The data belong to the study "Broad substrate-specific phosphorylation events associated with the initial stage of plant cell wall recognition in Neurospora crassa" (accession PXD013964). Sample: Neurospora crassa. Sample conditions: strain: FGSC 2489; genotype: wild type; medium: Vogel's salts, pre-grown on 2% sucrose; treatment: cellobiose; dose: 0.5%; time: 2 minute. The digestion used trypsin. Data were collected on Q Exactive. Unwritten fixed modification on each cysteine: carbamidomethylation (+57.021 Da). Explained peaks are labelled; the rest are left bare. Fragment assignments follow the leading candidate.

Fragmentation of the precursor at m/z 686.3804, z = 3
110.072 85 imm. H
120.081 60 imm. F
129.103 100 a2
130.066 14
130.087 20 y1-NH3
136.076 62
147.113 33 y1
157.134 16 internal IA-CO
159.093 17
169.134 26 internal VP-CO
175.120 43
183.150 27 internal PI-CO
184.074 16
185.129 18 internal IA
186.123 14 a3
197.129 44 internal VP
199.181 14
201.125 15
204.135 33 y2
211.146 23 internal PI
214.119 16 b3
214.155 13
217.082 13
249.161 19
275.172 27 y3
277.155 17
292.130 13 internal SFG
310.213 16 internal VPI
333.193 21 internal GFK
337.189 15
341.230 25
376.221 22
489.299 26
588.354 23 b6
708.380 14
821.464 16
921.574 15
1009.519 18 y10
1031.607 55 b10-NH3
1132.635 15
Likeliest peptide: VGGFKVPILHGLCSFGIAGK (strong)
Precursor mass error: -4.8 ppm
Explained intensity: 64%
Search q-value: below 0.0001
Source protein: Peroxisomal hydratase-dehydrogenase-epimerase (fox-2, Q01373)
Location: 816-835
Protein's organism: Neurospora crassa
Precursor neutral mass: 2056.119 Da
Stretches of unproven order: V1-G3, F4-V6, P7-H10, G11-I17